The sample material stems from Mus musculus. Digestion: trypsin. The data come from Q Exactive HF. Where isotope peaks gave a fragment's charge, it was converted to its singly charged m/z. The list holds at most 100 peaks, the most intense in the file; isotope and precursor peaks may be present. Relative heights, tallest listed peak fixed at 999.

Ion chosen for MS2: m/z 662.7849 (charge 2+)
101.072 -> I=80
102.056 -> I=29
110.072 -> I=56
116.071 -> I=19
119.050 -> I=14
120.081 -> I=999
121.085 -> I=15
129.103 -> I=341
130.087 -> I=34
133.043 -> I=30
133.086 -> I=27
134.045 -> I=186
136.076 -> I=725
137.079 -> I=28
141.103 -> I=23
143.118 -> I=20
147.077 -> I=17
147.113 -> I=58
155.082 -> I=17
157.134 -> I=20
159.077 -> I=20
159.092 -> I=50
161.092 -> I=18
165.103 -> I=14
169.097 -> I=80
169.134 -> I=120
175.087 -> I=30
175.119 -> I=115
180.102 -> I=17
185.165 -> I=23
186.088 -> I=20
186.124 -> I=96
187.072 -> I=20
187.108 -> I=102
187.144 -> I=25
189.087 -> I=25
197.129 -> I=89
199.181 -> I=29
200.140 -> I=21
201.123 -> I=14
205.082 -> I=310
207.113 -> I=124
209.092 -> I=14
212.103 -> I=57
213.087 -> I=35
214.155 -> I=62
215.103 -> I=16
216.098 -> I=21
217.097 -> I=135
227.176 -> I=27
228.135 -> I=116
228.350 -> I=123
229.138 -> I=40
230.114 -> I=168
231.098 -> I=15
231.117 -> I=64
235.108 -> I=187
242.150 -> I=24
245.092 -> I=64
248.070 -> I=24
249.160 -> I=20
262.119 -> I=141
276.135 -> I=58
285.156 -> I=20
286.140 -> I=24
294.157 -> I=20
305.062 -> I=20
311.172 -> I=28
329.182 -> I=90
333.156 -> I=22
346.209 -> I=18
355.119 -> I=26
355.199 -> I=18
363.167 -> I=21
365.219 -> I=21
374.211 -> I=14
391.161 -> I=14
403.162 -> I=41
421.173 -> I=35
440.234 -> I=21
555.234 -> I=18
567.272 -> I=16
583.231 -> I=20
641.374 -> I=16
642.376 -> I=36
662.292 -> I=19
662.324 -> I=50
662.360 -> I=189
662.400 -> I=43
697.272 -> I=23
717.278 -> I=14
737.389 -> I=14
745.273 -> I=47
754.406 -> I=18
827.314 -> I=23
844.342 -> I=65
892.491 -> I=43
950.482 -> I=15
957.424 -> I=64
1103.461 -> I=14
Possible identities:
1. FNEC(cam)GHVLYAD [0.99]
Modifications: carbamidomethylation on C4; Elemental formula: C58H81N15O19S; Bonds covered: 7 of 10; Precursor neutral mass: 1323.555 Da; Order not fixed by the main ion series: F1-N2, C4-H6
Assigned peaks: 102.056 (imm(E)), 110.072 (imm(H)), 120.081 (imm(F)), 121.085 (imm(F) 13C), 133.043 (imm(C(cam))), 134.045 (y1), 136.076 (imm(Y)), 137.079 (imm(Y) 13C), 187.072 (y2-H2O), 205.082 (y2), 207.113 (internal-YA-CO), 235.108 (internal-YA), 245.092 (b2-NH3), 262.119 (b2), 294.157 (internal-GHV), 355.119 (internal-C(cam)GH), 363.167 (a3), 391.161 (b3), 717.278 (a6), 745.273 (b6), 827.314 (b7-NH3), 844.342 (b7), 957.424 (b8), 1103.461 (b9-NH3)